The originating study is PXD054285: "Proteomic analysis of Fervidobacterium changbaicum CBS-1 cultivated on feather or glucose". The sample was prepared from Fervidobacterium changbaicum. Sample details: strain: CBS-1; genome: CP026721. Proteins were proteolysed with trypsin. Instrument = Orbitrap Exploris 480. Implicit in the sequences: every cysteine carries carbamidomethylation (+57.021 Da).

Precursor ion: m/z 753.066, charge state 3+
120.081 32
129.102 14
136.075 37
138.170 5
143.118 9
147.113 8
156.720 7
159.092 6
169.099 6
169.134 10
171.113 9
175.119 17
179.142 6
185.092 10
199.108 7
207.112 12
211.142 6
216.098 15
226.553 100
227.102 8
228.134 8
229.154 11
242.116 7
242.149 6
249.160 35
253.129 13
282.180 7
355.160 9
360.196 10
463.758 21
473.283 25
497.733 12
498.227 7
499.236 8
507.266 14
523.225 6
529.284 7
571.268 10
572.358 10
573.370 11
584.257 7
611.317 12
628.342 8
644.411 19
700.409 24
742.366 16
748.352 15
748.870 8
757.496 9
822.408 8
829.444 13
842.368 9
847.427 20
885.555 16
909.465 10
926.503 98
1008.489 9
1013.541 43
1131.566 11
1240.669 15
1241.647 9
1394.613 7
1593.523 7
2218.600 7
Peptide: YIGEADVVVAGGLSPEQVINAR [0.99]
Formula: C99H161N27O33
Monoisotopic mass: 2256.1750 Da
Matched intensity: 50%
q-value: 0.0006
Source protein: Hydroxyacid dehydrogenase (CBS1_01925, A0ABX5QQI4)
Location: 41-62
Precursor neutral mass: 2256.176 Da
Residues the ladder does not order: Y1-V7, V9-A10, N20-A21
Fragment annotation:
| m/z | ion |
|---|---|
| 926.50 | y_8 |
| 1013.54 | y_9 |
| 136.08 | Imm-Y |
| 249.16 | a_2 |
| 473.28 | y_4 |
| 700.41 | y_6 |
| 463.76 | y_8²⁺ |
| 847.43 | b_8 |
| 175.12 | y_1 |
| 1240.67 | y_12 |
| 748.35 | b_7 |
| 507.27 | y_9²⁺ |
| 829.44 | y_7 |
| 1131.57 | b_12 |
| 360.20 | y_3 |
| 909.47 | y_8-NH3 |
| 185.09 | int. SP |
| 572.36 | y_5 |
| 355.16 | int. PEQ |
| 171.11 | int. IG |
| 143.12 | int. IG-CO |
| 227.10 | int. PE |
| 228.13 | int. QV |
| 199.11 | int. PE-CO |